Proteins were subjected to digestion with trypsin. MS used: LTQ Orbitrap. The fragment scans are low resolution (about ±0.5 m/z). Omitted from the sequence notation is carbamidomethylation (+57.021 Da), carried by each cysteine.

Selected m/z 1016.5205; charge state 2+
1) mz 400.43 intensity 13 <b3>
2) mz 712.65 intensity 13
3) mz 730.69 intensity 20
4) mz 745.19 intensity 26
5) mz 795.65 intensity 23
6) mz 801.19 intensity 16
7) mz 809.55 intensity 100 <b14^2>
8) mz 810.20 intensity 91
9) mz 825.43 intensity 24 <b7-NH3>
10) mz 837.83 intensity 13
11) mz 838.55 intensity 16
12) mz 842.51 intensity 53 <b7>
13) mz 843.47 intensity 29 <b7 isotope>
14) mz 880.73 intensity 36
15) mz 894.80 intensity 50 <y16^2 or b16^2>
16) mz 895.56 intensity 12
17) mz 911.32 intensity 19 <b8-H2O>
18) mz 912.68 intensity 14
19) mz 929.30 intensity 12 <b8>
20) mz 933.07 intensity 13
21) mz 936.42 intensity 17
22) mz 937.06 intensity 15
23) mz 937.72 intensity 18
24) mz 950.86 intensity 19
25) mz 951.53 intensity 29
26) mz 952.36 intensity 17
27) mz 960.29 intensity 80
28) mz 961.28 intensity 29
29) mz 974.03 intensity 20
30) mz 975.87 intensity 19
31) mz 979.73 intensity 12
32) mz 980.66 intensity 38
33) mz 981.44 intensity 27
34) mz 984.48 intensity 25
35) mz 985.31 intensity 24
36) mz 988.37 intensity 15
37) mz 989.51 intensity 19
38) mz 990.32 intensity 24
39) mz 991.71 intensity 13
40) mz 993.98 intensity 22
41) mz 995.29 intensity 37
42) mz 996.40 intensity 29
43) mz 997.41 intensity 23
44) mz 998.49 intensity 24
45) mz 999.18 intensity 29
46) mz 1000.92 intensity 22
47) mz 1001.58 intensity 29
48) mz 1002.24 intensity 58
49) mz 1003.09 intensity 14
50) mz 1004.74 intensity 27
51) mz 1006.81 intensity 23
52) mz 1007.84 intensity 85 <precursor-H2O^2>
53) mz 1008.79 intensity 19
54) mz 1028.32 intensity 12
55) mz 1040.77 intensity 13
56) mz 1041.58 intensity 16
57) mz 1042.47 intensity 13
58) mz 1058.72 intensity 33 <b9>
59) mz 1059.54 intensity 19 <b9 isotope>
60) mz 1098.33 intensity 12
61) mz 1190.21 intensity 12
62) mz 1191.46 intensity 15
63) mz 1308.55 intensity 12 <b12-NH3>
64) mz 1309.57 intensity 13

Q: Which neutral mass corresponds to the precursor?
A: It comes to 2031.026 Da, via (m/z − 1.00728) × 2.

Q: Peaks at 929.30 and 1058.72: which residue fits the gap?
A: The gap amounts to 129.42; the matching residue is glutamate (E) at residue mass 129.04.

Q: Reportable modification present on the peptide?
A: No reportable modification.

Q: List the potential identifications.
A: SRRESPESEGPIYEGLIL (near certain, 99%)

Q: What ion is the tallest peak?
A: The peak at m/z 809.55 is b14^2: the first 14 residues (SRRESPESEGPIYE), charge 2+.

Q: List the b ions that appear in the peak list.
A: b3, b7, b8, b9 and b14.

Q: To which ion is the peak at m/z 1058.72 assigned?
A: You are looking at b9 at m/z 1058.72, which corresponds to the first 9 residues (SRRESPESE), charge 1+.